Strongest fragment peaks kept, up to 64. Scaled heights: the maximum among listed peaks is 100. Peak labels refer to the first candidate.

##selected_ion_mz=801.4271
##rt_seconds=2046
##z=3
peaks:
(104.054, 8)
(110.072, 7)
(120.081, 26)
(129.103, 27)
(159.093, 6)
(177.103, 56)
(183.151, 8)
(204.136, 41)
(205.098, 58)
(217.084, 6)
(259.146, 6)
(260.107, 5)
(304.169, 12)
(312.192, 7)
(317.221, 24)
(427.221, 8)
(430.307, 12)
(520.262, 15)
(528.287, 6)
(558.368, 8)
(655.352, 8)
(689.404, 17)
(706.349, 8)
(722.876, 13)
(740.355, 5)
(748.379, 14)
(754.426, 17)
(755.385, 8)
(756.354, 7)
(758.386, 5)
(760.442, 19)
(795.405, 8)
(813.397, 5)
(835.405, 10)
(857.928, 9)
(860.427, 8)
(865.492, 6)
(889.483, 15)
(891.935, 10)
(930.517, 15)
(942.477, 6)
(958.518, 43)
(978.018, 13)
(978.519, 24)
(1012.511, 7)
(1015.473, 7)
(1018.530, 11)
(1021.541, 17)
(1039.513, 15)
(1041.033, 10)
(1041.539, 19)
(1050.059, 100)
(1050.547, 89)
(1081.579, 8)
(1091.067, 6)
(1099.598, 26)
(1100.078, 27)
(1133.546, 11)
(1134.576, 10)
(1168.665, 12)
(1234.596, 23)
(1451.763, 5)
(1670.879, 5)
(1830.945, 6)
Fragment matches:
204.136  y(2) +GK
317.221  y(3) +I
430.307  y(4) +I
558.368  y(5) +Q
689.404  y(6) +M
760.442  y(7) +A
889.483  y(8) +E
1018.530  y(9) +E
1133.546  y(10) +D
1234.596  y(11) +T
722.876  y(13)(2+) +PL
978.018  y(18)(2+)
1021.541  y(19)(2+) +S
1050.059  y(20)(2+) +G
1099.598  y(21)(2+) +V
205.098  b(2) +GF
304.169  b(3) +V
748.379  b(8)
958.518  b(10) +PI
528.287  b(11)(2+) +P
1168.665  b(12) +L
1100.078  b(21)(2+)
129.103  y(1)-18
1041.033  y(20)-18(2+)
1041.539  y(20)-17(2+)
813.397  b(16)-17(2+)
1091.067  b(21)-18(2+)
177.103  a(2)
930.517  a(10)
795.405  precursor-18(3+)
217.084  TD internal
260.107  MQ internal
312.192  PLT internal
427.221  PLTD internal
104.054  immonium M
120.081  immonium F
978.519  y(18)(2+) iso1
Proposed peptide: GFVGSGSRPIPLTDEEAMQIIGK, probable
Molecular formula: C105H172N28O34S | Mass error: +11.8 ppm | Bonds covered: 17 of 22 | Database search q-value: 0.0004 | Source protein: Transcription termination/antitermination protein NusG (nusG, A0A1M6LZQ8) | Residues: 91-113

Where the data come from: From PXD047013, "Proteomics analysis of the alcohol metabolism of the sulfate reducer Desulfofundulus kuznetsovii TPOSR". The sample was prepared from Desulfofundulus sp. TPOSR. Cell pellets sonicated in Tris-HCl, reduced (DTT), denatured (urea), alkylated (acrylamide), protein aggregation capture on magnetic beads, trypsin digestion, C8 cleanup; nanoLC C18 50 min gradient, Orbitrap Exploris 480 MS/MS, label-free quantification. Sample details: strain: TPOSR (DSM 110707); genome: GCF_011393055.1; material: cells; treatment: methanol (20 mM) as electron donor; time: mid-exponential phase. Proteins were digested with trypsin. The instrument in this experiment was Orbitrap Exploris 480; ions were fragmented by HCD.